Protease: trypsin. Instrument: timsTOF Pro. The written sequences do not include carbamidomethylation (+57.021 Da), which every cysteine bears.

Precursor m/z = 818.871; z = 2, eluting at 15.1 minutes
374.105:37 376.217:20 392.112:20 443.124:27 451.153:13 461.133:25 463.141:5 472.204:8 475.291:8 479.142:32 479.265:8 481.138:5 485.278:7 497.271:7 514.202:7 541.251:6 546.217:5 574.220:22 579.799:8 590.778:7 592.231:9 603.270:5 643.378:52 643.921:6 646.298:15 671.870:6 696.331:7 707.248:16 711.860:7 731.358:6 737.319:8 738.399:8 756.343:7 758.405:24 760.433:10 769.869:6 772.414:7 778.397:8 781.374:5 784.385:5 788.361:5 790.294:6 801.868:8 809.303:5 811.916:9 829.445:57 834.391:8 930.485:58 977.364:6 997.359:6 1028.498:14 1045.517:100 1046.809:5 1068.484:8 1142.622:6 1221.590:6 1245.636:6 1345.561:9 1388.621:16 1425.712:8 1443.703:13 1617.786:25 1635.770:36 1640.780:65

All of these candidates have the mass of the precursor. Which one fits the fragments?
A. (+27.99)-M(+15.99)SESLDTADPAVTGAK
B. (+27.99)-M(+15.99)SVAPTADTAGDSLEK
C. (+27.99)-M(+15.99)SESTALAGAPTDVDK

It's A: (+27.99)-M(+15.99)SESLDTADPAVTGAK. Matched b and y ions per candidate: 14 for A, 1 for B and 5 for C.

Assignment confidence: very likely
Annotated peaks:
1045.517: y11
930.485: y10
829.445: y9
643.378: y7
374.105: b3-18
479.142: b4
461.133: b4-18
758.405: y8
574.220: b5-18
376.217: y4
392.112: b3
707.248: b6
1028.498: y11-17
451.153: a4
1443.703: y15-18
592.231: b5
475.291: y5
579.799: y12^2
497.271: internal PAVTGA
731.358: y15^2
1245.636: y13
790.294: b7-18